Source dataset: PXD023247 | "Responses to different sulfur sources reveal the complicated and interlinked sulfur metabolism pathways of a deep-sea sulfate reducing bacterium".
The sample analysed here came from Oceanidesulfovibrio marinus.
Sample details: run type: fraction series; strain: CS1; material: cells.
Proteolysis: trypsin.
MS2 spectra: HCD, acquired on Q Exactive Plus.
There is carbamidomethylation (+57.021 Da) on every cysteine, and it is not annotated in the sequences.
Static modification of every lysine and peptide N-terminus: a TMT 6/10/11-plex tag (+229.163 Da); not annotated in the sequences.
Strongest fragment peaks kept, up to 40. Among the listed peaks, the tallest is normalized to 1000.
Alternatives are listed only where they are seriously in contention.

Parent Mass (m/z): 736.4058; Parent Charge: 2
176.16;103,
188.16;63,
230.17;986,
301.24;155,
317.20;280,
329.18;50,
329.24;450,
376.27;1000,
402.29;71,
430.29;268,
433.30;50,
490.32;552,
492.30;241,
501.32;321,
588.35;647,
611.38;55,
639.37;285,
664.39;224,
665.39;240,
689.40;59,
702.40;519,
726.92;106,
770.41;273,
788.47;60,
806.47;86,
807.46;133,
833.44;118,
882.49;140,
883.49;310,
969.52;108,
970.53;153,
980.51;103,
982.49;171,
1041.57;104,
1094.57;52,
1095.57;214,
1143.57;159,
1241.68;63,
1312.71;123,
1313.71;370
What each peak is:
* 376.27 = y1
* 433.30 = y2
* 490.32 = y3
* 702.40 = y5
* 833.44 = y6
* 980.51 = y7
* 1143.57 = y8
* 329.24 = b1
* 492.30 = b2
* 639.37 = b3
* 770.41 = b4
* 982.49 = b6
* 301.24 = a1
* 611.38 = a3
* 230.17 = tag ion
Candidates, best first:
- VYFMPDGGK - almost certain
Modified residues: only the fixed ones; Calculated monoisotopic mass: 1470.7947 Da; Intensity explained: 54%; Bond coverage: 7 of 8; Organism: Oceanidesulfovibrio marinus; Neutral mass: 1470.797 Da; Order not shown by the fragments: P5-D6